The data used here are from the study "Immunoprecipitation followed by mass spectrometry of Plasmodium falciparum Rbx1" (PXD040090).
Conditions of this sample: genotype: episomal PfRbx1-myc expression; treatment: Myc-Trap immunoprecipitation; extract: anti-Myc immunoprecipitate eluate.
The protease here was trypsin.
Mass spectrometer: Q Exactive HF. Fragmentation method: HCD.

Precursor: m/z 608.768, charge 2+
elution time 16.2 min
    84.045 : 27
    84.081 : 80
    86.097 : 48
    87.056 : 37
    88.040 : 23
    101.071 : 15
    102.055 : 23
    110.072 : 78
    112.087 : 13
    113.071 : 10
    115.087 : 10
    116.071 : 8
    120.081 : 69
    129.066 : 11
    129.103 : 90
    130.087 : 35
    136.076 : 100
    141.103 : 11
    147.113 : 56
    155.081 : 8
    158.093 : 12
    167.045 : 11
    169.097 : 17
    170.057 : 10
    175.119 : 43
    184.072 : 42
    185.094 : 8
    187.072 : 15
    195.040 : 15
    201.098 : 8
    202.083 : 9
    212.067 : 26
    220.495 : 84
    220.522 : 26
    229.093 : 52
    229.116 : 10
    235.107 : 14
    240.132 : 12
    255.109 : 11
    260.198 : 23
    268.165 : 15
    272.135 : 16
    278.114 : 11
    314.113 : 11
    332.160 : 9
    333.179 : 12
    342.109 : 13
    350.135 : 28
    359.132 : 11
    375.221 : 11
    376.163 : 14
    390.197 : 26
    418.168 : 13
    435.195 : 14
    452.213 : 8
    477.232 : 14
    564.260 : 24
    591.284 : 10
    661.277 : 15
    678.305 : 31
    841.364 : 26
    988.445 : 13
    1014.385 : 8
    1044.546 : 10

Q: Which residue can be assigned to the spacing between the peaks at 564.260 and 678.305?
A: The spacing of 114.045 matches asparagine (N), whose residue mass is 114.043.

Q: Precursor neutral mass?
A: Using (m/z − 1.00728) × 2, the mass is 1215.521 Da.

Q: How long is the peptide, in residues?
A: Length: 11 residues.

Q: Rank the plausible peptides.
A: NNFYNSSGGEK - confident

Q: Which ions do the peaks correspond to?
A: 147.113 y1, 333.179 y3, 390.197 y4, 477.232 y5, 564.260 y6, 678.305 y7, 841.364 y8, 988.445 y9, 229.093 b2, 376.163 b3, 129.103 y1-H2O, 130.087 y1-NH3, 661.277 y7-NH3, 212.067 b2-NH3, 359.132 b3-NH3, 87.056 a1, 201.098 a2, 184.072 int SGG-H2O, 202.083 int SGG, 84.045 immonium E-H2O, 84.081 immonium K-NH3, 102.055 immonium E, 120.081 immonium F, 136.076 immonium Y